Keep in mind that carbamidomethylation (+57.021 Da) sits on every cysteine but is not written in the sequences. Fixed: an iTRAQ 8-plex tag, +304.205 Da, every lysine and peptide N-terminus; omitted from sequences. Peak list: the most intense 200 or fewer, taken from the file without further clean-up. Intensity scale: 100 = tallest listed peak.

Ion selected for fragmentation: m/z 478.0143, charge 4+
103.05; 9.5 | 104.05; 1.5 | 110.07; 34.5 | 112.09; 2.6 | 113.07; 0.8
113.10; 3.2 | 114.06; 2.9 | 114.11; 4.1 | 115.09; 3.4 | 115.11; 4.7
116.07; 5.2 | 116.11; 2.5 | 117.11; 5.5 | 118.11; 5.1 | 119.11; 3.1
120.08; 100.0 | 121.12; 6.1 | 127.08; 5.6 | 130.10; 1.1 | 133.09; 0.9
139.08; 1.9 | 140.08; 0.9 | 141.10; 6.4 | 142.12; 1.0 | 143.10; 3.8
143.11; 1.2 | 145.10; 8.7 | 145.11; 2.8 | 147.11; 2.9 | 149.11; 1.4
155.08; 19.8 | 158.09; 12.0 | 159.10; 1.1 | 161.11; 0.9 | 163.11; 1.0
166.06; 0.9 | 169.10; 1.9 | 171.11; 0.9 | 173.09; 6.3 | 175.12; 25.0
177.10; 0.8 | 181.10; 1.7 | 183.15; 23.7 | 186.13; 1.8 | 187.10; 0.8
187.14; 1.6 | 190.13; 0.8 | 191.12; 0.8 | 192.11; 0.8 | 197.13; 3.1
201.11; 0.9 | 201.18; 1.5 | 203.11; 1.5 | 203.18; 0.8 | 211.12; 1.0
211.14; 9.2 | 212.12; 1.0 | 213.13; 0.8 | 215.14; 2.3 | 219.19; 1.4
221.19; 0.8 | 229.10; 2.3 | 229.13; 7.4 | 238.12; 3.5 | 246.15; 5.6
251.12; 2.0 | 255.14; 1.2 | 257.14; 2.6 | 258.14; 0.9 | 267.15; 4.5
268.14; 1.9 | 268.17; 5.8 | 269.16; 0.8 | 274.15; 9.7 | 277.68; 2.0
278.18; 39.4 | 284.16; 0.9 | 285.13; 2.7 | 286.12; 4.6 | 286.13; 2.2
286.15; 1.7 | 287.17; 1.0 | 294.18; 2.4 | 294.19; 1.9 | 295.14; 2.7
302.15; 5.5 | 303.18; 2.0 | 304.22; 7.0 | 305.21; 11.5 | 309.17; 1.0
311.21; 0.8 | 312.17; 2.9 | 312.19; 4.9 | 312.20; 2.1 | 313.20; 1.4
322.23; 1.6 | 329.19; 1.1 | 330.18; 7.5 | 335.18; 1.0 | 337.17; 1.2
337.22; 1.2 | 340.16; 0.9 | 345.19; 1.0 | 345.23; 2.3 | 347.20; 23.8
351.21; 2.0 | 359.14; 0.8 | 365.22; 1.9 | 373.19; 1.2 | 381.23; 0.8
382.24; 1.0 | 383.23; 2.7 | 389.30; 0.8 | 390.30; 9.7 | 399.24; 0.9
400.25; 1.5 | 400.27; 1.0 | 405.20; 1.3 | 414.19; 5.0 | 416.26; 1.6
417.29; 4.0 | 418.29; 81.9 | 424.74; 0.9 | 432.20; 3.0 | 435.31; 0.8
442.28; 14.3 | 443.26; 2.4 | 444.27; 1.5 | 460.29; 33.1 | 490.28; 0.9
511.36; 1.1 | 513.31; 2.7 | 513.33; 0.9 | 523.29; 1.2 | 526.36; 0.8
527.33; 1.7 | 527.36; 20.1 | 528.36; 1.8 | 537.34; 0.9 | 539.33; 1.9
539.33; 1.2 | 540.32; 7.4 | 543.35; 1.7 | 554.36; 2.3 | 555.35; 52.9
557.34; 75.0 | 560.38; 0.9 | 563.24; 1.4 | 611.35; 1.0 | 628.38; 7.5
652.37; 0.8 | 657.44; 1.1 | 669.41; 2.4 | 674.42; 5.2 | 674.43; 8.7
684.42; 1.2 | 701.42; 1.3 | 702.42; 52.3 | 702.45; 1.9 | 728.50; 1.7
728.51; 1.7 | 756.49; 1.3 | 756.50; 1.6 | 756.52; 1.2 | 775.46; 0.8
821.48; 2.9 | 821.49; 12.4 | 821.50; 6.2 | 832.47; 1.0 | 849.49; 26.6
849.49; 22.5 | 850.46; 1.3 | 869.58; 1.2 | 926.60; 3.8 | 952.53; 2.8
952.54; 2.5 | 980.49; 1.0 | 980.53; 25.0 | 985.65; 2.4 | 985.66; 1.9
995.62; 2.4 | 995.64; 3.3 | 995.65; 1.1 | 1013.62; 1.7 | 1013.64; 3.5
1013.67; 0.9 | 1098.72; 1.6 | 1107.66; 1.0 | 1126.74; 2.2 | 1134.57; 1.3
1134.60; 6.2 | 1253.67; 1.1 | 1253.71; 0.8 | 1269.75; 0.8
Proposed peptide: LHFFMPGFAPLTAR
Conf.: 99%
Competing matches: -
Modifications: only the fixed ones | Molecular formula: C85[13C]7H137N22[15N]O19S | Error: -5.5 ppm | Share of listed intensity explained: 67% | Observed mass: 1908.028 Da | Order not fixed by the main ion series: none
Annotation: 175.12 [y1] | 246.15 [y2] | 347.20 [y3] | 460.29 [y4] | 557.34 [y5] | 628.38 [y6] | 832.47 [y8] | 418.29 [b1] | 555.35 [b2] | 278.18 [b2 2+] | 702.42 [b3] | 849.49 [b4] | 980.53 [b5] | 1134.60 [b7] | 158.09 [y1-NH3] | 229.13 [y2-NH3] | 329.19 [y3-H2O] | 330.18 [y3-NH3] | 442.28 [y4-H2O] | 443.26 [y4-NH3] | 539.33 [y5-H2O] | 540.32 [y5-NH3] | 611.35 [y6-NH3] | 537.34 [b2-H2O] | 390.30 [a1] | 527.36 [a2] | 674.43 [a3] | 821.49 [a4] | 952.54 [a5] | 127.08 [int. PG-CO] | 145.10 [int. TA-CO] | 155.08 [int. PG] | 169.10 [int. AP] | 173.09 [int. TA] | 183.15 [int. PL-CO] | 187.14 [int. LT-CO] | 197.13 [int. LT-H2O] | 201.11 [int. MP-CO] | 211.14 [int. PL] | 215.14 [int. LT] | 229.10 [int. MP] | 257.14 [int. HF-CO] | 267.15 [int. FF-CO] | 285.13 [int. HF] | 286.12 [int. MPG] | 294.18 [int. PLT-H2O] | 295.14 [int. FF] | 302.15 [int. PGF] | 312.19 [int. PLT] | 383.23 [int. APLT] | 432.20 [int. HFF] | 104.05 [M immonium] | 110.07 [H immonium] | 112.09 [R-NH3 immonium] | 113.10 [reporter] | 114.11 [reporter] | 115.11 [reporter] | 116.11 [reporter] | 117.11 [reporter] | 118.11 [reporter] | 119.11 [reporter] | 121.12 [reporter] | 258.14 [int. HF-CO isotope] | 528.36 [a2 isotope]
Probably co-isolated: RVPVLGSLLNLPGIR [z=4] - 669.41 [y6] | 756.50 [b4] | 869.58 [b5] | 926.60 [b6] | 1013.64 [b7]

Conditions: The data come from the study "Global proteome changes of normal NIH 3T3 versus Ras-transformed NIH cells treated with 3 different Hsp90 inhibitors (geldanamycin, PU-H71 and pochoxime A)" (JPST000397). The sample analysed here came from Mus musculus. Sample details: material: cultured fibroblast cells; time: 24 h treatment; medium: DMEM with 10% fetal bovine serum; mixed in run: normal NIH-3T3 and Ras-transformed NIH-3T3 cells treated with vehicle (DMSO), geldanamycin, PU-H71 or pochoxime A. Enzyme used for proteolysis: trypsin. The experiment used TripleTOF 5600 as its mass spectrometer.